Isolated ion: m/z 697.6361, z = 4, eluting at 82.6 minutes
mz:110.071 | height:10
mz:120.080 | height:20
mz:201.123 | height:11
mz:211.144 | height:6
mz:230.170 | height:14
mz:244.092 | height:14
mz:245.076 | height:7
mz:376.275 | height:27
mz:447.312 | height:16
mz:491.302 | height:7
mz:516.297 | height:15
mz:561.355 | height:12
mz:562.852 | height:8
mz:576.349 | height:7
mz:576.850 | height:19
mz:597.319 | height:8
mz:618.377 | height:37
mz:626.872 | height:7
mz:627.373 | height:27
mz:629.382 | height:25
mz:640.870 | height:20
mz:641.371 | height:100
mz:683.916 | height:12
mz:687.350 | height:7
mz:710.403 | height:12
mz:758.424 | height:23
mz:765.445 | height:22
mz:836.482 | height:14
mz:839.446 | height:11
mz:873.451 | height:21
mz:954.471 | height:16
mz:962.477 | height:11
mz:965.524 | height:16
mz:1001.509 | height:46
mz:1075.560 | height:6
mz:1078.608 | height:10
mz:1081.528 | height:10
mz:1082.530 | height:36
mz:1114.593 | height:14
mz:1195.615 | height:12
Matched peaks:
120.080: immonium F
201.123: int IS
211.144: int PL
230.170: intact tag
244.092: int DQ
245.076: int ED
376.275: y1
447.312: y2
516.297: b3
561.355: y3
618.377: y4
629.382: b4
758.424: b5
765.445: y5
836.482: y6
873.451: b6
965.524: y7
1001.509: b7
1078.608: y8
1114.593: b8
Proposed peptides:
  (tmt)-QGTLEDQIISANPLLEAFGNAK(tmt) - firm
Intensity explained: 52% | Bonds covered: 14 of 21 | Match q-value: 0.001 | Neutral mass: 2786.515 Da | Cleavage: one end was not made by the enzyme

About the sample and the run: The sample comes from Mus musculus. The sample: strain: C57BL/6J; material: quadriceps muscle; extract: TiO2 phosphopeptide enrichment (acetyl-lysine flow-through); sex: female; mixed groups: young, aged, aged + Corylin, pooled reference. The peptides result from digestion with trypsin. Data were collected on Orbitrap Fusion Lumos.